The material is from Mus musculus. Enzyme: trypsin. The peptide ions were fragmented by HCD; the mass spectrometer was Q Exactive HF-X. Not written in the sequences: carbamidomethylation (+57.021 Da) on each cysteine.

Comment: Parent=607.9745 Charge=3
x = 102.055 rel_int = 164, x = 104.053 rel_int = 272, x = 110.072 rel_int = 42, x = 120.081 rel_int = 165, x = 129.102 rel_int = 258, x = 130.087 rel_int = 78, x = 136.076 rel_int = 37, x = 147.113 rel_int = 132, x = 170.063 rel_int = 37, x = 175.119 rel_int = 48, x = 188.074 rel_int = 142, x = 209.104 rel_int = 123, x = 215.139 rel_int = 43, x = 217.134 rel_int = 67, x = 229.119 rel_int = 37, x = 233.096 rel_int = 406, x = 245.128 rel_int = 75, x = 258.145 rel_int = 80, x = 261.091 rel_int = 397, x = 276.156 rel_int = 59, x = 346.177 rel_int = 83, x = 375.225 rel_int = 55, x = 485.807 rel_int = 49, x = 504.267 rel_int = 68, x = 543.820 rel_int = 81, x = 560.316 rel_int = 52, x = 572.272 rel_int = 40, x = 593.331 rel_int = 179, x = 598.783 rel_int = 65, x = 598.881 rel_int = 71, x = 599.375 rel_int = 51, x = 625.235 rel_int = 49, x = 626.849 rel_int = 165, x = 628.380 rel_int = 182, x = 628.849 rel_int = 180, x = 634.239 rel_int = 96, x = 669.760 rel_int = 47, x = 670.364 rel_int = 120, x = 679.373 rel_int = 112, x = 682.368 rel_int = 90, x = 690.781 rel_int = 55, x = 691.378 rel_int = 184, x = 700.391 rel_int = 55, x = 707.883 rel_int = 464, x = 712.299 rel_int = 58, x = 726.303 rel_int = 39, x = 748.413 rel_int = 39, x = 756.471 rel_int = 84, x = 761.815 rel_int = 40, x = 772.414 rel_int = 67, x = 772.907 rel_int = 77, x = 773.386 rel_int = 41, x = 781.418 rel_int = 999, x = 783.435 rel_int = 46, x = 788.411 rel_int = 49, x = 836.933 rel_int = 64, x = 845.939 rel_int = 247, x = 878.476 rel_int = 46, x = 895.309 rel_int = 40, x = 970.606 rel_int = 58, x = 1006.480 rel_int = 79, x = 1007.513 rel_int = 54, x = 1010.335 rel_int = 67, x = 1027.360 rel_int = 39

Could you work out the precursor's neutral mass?
Using (m/z − 1.00728) × 3, the mass is 1820.902 Da.

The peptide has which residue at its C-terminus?
R, that is, arginine.

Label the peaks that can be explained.
102.055: imm. E
104.053: imm. M
120.081: imm. F
175.119: y1
233.096: a2
245.128: y2-17
258.145: internal GIS
261.091: b2
560.316: y6
593.331: y12^2
628.849: y13^2
670.364: y14-18^2
679.373: y14^2
707.883: y15^2
772.414: y16-18^2
772.907: y16-17^2
781.418: y16^2
788.411: y8
836.933: y17-18^2
845.939: y17^2

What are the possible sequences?
1) MEFGTAGLRAPMGAGISR - very high, 99%

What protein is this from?
Phosphopentomutase (Pgm2, Q7TSV4), residues 63 to 80.

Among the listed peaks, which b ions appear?
b2.